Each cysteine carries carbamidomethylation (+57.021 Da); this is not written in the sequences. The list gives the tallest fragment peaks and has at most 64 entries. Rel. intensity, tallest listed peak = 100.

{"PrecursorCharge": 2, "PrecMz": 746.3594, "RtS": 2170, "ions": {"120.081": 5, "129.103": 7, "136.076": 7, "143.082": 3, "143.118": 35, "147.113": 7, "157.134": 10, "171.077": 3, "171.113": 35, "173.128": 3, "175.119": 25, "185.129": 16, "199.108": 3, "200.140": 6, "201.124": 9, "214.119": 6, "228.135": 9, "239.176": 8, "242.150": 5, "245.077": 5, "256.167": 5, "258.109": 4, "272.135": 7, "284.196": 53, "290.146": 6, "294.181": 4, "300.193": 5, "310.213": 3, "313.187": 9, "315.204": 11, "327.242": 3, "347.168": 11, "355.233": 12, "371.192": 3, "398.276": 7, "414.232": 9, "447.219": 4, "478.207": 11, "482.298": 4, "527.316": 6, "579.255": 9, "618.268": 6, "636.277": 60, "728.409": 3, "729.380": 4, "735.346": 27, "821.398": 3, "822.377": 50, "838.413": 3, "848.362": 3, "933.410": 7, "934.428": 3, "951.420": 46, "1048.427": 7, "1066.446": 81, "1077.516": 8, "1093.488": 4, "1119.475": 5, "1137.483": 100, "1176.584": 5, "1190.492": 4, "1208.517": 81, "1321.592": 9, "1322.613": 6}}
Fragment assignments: 175.119: y1, 290.146: y2, 347.168: y3, 478.207: y4, 579.255: y5, 636.277: y6, 735.346: y7, 822.377: y8, 951.420: y9, 1066.446: y10, 1137.483: y11, 1208.517: y12, 171.113: b2, 284.196: b3, 355.233: b4, 272.135: y2-H2O, 618.268: y6-H2O, 933.410: y9-H2O, 1048.427: y10-H2O, 1119.475: y11-H2O, 143.118: a2, 327.242: a4, 143.082: int. AA, 157.134: int. LA-CO, 185.129: int. LA, 245.077: int. DE, 256.167: int. LAA, 258.109: int. AAD, 371.192: int. LAAD
Top candidate: GILAADESVGTMGN(deam)R [0.99]
Molecular formula: C60H102N18O24S | Mass error: +0.5 ppm | Share of listed intensity explained: 79% | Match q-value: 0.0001 | Protein: Fructose-bisphosphate aldolase B (ALDOB, P05062) | Position in protein: 29-43 | Residues whose order the peaks leave open: G1-I2

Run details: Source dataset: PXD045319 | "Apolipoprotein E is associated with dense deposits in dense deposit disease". Derived from Homo sapiens. Experimental condition: material: laser-microdissected glomeruli (FFPE kidney biopsy). Proteolytic enzyme: trypsin.